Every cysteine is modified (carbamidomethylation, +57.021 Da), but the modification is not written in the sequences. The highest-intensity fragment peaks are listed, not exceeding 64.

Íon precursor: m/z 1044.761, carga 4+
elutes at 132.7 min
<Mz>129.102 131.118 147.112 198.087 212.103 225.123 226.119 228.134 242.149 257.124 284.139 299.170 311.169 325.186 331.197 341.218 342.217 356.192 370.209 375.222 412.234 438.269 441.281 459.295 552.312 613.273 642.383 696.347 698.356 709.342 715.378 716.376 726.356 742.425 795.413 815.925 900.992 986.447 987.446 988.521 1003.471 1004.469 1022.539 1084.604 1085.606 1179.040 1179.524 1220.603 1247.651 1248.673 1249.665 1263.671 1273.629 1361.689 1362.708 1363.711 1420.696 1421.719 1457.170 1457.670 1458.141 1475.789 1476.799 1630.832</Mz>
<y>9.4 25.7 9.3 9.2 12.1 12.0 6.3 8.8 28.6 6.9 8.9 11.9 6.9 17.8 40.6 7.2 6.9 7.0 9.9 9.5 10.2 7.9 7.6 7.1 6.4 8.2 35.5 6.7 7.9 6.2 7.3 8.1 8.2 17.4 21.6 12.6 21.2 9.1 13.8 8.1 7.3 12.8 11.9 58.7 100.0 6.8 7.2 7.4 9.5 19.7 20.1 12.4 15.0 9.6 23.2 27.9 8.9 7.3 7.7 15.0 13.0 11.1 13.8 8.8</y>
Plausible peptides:
1. LQGAVPFVHTNVPQSMLSYDCSNPLFGQTMNPWKPSK, probability 0.90
Share of listed intensity explained: 33%
Protein match: Fatty-acid amide hydrolase 1 (Faah, O08914)
Position in protein: 176-212
Protein's organism: Mus musculus
Precursor neutral mass: 4175.015 Da
Fragment ions:
y1	147.112
y3	331.197
y4	459.295
y6	742.425
y11	1273.629
y12	1420.696
y14	1630.832
y14++	815.925
y20++	1179.040
y25++	1457.170
b2	242.149
b3	299.170
b4	370.209
b12	1263.671
y1-H2O	129.102
y4-H2O	441.281
b2-NH3	225.123
internal GAV	228.134
internal QGA	257.124
internal NVP	311.169
internal VPQ	325.186
internal QGAV	356.192
internal PWK	412.234
internal PFVHTN	696.347
y25++ 13C	1457.670
Likely co-fragmented peptide: GCAPNLLNYPPFTPGILDK (2+), giving y3 375.222, b6 613.273, y6 642.383, b7 726.356, b9 1003.471, y10 1084.604

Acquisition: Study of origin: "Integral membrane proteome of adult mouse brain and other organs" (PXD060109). The origin of the sample is Mus musculus. Recorded for this sample: genotype: wild type; material: intestine; extract: integral membrane fraction (carbonate-extracted); time: adult. Proteins were subjected to digestion with trypsin.